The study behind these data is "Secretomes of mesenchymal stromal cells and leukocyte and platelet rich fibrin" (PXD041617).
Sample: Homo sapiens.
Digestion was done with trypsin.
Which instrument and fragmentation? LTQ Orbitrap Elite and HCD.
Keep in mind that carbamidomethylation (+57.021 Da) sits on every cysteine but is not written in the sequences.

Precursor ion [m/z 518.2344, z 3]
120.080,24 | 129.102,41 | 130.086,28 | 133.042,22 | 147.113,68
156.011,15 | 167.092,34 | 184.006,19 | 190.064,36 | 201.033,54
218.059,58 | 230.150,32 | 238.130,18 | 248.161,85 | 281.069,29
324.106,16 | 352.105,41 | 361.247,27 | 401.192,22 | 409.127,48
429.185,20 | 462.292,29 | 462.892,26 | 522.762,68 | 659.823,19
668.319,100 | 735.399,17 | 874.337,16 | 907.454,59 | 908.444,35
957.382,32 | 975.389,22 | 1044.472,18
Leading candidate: GCSGFHGDCLTLTK (99%)
Formula: C64H101N19O22S2
Calculated monoisotopic mass: 1551.6810 Da
Explained intensity: 61%
Bonds covered: 8 of 13
Source protein: Proteasome subunit beta type-1 (PSMB1, P20618)
Location: 81-94
Protein's organism: Homo sapiens
Measured neutral mass: 1551.681 Da
Residues the ladder does not order: G1-C2, S3-F5, G7-D8, C9-L10
Annotation:
120.08 → immonium F
129.10 → y1-H2O
130.09 → y1-NH3
133.04 → immonium C(cam)
147.11 → y1
190.06 → a2
218.06 → b2
230.15 → y2-H2O
248.16 → y2
361.25 → y3
429.19 → int. SGFH
462.29 → y4
522.76 → y9(2+)
668.32 → y12(2+)
735.40 → y6
907.45 → y8